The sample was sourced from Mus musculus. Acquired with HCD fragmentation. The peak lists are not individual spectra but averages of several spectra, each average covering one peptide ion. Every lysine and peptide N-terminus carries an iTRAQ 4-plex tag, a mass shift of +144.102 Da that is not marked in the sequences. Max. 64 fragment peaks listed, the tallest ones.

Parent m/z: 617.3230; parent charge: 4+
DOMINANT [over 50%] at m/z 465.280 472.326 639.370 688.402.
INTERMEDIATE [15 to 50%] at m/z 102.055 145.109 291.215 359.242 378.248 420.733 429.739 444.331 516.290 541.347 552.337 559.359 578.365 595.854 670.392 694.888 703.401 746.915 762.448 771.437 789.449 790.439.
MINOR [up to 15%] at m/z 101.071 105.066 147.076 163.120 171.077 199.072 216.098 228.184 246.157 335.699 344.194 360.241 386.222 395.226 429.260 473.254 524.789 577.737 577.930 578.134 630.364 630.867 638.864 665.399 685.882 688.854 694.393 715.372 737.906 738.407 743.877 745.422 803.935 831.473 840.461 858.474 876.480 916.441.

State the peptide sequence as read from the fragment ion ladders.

The precursor is at m/z 617.3230, its charge is 4+, and its neutral mass is 2465.263 Da.

Take water plus a proton (19.018) as the start and read the y series from the C-terminus:
y1 291.215: +272.197 = K(+144.10)
y2 378.248: +87.033 = S
y3 465.280: +87.032 = S
y4 578.365: +113.085 = L/I
y5 665.399: +87.034 = S
y6 762.448: +97.049 = P
Between the last y ion and the whole peptide (MH+): 1703.82 = a gap, left open

For the b series, read from the N-terminus and start from a proton (1.007):
b1 246.157: +245.150 = T with the terminal +144.10
b2 359.242: +113.085 = L/I
b3 472.326: +113.084 = L/I
b4 559.359: +87.033 = S
b5 688.402: +129.043 = E
b6 789.449: +101.047 = T
b7 876.480: +87.031 = S

Across the two ladders, b 876.480 to the complement of y 762.448: 828.35 = a gap, left open

From these steps alone: TLLSETS(828.35 Da)PSLSSK. Each L may be isoleucine.

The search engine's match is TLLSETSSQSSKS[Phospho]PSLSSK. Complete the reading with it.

828.35 = SQSSK[iTRAQ4plex]S[Phospho] (calculated 828.350)
Total: 2465.263 Da calculated, 2465.263 Da from the precursor.

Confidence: 0.95
Annotation: 101.07 -> imm Q, 102.06 -> imm E, 145.11 -> intact tag, 216.10 -> int SQ, 246.16 -> b1, 291.22 -> y1, 359.24 -> b2, 360.24 -> y2-H2O, 378.25 -> y2, 444.33 -> a3, 465.28 -> y3, 472.33 -> b3, 541.35 -> b4-H2O, 552.34 -> y8-H3PO4^2+, 559.36 -> b4, 578.37 -> y4, 595.85 -> y9-H3PO4^2+, 639.37 -> y10-H3PO4^2+, 665.40 -> y5, 670.39 -> b5-H2O, 688.40 -> b5, 703.40 -> y11-H3PO4^2+, 743.88 -> y11-NH3^2+, 745.42 -> y6-NH3, 746.92 -> y12-H3PO4^2+, 762.45 -> y6, 771.44 -> b6-H2O, 789.45 -> b6, 790.44 -> y13-H3PO4^2+, 803.94 -> b13-H3PO4^2+, 831.47 -> y7-H3PO4, 858.47 -> b7-H2O, 876.48 -> b7